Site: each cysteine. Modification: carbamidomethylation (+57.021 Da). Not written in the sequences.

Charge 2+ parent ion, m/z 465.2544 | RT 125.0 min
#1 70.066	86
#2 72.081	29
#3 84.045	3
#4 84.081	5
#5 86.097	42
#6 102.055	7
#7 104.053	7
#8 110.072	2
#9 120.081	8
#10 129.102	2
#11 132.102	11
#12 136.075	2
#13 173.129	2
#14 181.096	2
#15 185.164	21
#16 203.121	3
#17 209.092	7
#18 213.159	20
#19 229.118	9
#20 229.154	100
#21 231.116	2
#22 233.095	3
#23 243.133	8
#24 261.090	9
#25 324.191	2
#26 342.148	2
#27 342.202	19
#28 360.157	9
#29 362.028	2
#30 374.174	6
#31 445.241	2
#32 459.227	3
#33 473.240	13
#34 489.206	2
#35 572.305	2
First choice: VLEMVEPL
Confidence in the match: 99%
Chemical formula: C42H72N8O13S | Calculated mass: 928.4940 Da | Mass error: +0.3 ppm | Bonds covered: 6 of 7 | Neutral mass: 928.494 Da | Specificity: one end was not made by the enzyme | Order not fixed by the main ion series: V1-L2
Assigned peaks:
#1 70.066	86 <immonium P>
#2 72.081	29 <immonium V>
#3 84.045	3 <immonium E-18>
#4 84.081	5 <none>
#5 86.097	42 <immonium L/I>
#6 102.055	7 <immonium E>
#7 104.053	7 <immonium M>
#8 110.072	2 <none>
#9 120.081	8 <none>
#10 129.102	2 <none>
#11 132.102	11 <y1>
#12 136.075	2 <none>
#13 173.129	2 <none>
#14 181.096	2 <none>
#15 185.164	21 <a2>
#16 203.121	3 <internal MV-28>
#17 209.092	7 <none>
#18 213.159	20 <b2>
#19 229.118	9 <internal VE>
#20 229.154	100 <y2>
#21 231.116	2 <internal MV>
#22 233.095	3 <internal EM-28>
#23 243.133	8 <internal LE>
#24 261.090	9 <internal EM>
#25 324.191	2 <b3-18>
#26 342.148	2 <internal EMV-18>
#27 342.202	19 <b3>
#28 360.157	9 <internal EMV>
#29 362.028	2 <none>
#30 374.174	6 <internal LEM>
#31 445.241	2 <none>
#32 459.227	3 <none>
#33 473.240	13 <b4>
#34 489.206	2 <none>
#35 572.305	2 <b5>

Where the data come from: Digested with trypsin. The instrument was Q Exactive Plus.